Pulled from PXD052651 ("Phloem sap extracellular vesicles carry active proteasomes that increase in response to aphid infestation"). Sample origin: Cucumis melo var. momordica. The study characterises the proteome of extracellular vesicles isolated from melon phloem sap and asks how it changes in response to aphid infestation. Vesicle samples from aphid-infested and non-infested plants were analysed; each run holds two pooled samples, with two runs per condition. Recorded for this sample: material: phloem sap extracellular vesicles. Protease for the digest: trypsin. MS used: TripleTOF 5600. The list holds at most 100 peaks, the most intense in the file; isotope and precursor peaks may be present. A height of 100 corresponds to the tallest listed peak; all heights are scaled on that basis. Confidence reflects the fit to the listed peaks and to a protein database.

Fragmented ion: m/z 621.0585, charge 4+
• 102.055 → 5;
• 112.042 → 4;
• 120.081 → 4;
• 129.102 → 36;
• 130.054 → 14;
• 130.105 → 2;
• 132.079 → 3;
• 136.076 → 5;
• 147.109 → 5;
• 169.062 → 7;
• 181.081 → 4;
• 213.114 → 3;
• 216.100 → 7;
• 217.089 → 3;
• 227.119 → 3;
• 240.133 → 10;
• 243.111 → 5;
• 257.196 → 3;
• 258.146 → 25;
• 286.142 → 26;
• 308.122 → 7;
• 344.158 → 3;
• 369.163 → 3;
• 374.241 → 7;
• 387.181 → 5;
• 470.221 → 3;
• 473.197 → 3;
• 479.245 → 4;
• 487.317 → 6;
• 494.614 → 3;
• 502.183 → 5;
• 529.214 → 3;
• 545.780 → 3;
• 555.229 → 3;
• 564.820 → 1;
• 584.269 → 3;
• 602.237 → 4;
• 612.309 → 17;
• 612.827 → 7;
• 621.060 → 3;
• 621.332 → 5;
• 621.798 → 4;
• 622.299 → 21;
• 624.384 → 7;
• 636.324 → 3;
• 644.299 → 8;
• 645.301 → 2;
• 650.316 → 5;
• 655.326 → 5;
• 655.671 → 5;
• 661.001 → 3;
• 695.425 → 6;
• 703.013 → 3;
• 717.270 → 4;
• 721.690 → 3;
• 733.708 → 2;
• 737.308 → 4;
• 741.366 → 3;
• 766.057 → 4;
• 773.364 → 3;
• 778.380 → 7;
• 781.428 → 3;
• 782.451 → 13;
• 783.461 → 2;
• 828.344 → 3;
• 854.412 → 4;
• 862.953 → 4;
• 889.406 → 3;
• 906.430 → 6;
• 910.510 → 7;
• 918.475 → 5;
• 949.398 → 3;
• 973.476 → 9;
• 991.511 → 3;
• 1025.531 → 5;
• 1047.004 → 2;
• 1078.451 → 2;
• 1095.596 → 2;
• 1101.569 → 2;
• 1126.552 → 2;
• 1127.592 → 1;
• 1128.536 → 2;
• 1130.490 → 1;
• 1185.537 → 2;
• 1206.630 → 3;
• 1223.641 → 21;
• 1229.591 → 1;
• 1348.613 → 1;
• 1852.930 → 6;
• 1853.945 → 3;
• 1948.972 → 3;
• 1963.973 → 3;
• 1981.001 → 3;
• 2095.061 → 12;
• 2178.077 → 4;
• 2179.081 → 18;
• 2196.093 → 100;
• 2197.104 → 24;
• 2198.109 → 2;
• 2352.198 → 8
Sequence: [Acetyl]-SGVTNQEEDKKPTDQSAHINLK
ID confidence: confident
Mods: acetylation on the N-terminus; Theoretical neutral mass: 2480.2143 Da; Matched intensity: 60%; Backbone bonds with an ion: 14 of 21; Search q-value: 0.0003; Protein match: Small ubiquitin-related modifier (E5676_scaffold943G00460, A0A5D3DKD3); Measured neutral mass: 2480.205 Da; Residues the ladder does not order: G2-V3, E7-K10, P12-T13, N20-K22
Labelled peaks:
a1	102.055
y1-H2O	129.102
y1-H2O M+1	130.105
b2-H2O	169.062
int. TN	216.100
int. NQ	243.111
int. KK	257.196
a3	258.146
b3	286.142
int. TNQ	344.158
y3	374.241
b4	387.181
int. TNQE	473.197
y4	487.317
prec 4+	621.060
y5	624.384
y17 3+	661.001
y6	695.425
y7	782.451
y7 M+1	783.461
y8	910.510
y16-NH3 2+	918.475
y9	1025.531
b10	1130.490
y11-NH3	1206.630
y11	1223.641
y16	1852.930
y16 M+1	1853.945
y17-NH3	1963.973
y17	1981.001
y18	2095.061
y19-H2O	2178.077
y19-NH3	2179.081
y19	2196.093
y19 M+1	2197.104
y19 M+2	2198.109
y21	2352.198